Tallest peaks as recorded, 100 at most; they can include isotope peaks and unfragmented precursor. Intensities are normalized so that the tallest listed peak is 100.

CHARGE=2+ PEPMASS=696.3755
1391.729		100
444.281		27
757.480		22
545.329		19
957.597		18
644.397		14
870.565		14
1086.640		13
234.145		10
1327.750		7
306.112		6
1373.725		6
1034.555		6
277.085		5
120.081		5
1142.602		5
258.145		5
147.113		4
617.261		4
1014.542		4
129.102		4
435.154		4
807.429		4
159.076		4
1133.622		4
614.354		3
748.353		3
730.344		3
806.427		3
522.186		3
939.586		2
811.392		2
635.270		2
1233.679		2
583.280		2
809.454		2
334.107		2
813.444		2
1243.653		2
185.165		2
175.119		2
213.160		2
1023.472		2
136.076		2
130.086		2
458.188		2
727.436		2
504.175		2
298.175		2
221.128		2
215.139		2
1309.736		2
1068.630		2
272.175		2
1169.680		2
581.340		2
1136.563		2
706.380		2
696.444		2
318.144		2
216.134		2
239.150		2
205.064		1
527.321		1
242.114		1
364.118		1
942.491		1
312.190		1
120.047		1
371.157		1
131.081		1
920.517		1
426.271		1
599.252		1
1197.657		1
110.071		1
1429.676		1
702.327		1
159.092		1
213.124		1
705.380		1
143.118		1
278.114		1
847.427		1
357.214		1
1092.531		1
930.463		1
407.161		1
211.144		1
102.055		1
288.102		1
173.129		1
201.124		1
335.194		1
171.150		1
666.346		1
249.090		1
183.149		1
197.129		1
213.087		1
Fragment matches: [(147.113, "y1"), (234.145, "y2"), (444.281, "y4"), (545.329, "y5"), (644.397, "y6"), (757.480, "y7"), (870.565, "y8"), (957.597, "y9"), (1086.640, "y10"), (1233.679, "y11"), (159.076, "b2"), (306.112, "b3"), (435.154, "b4"), (522.186, "b5"), (635.270, "b6"), (748.353, "b7"), (847.427, "b8"), (129.102, "y1-H2O"), (130.086, "y1-NH3"), (216.134, "y2-H2O"), (426.271, "y4-H2O"), (527.321, "y5-H2O"), (939.586, "y9-H2O"), (1068.630, "y10-H2O"), (1169.680, "y11-CH4SO"), (242.114, "b3-CH4SO"), (288.102, "b3-H2O"), (371.157, "b4-CH4SO"), (458.188, "b5-CH4SO"), (504.175, "b5-H2O"), (617.261, "b6-H2O"), (730.344, "b7-H2O"), (930.463, "b9-H2O"), (131.081, "a2"), (278.114, "a3"), (407.161, "a4"), (173.129, "int SL-CO"), (183.149, "int PI-CO"), (185.165, "int LV-CO"), (201.124, "int SL"), (205.064, "int GM(+15.99)"), (211.144, "int PI"), (213.160, "int LV"), (249.090, "int M(+15.99)E-CO"), (277.085, "int M(+15.99)E"), (298.175, "int VTP"), (312.190, "int TPI"), (334.107, "int GM(+15.99)E"), (364.118, "int M(+15.99)ES"), (102.055, "E immonium")]
Peptide candidates:
1. TGM(+15.99)ESLLVTPISK [99%]
Modified residues: oxidation on M3 | Molecular formula: C60H106N14O21S | Mass error: -0.9 ppm | Bond coverage: 10 of 12 | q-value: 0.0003 | Observed mass: 1390.736 Da | Order taken from the database: T1-G2, P10-I11

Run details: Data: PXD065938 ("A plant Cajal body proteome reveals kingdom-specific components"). This one is from Nicotiana benthamiana. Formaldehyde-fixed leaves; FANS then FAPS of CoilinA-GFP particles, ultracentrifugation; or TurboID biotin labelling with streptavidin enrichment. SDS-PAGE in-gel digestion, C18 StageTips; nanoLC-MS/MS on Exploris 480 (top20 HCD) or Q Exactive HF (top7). The sample: material: leaf nuclear fractions and isolated Cajal bodies; extract: fluorescence-activated sorted nuclei and particles, crosslink reversed; method: label-free, Orbitrap Exploris 480, top20 HCD; pooled peak list. Proteins were digested with trypsin. The peak lists were processed by MaxQuant, which moves fragments of known charge to their 1+ m/z.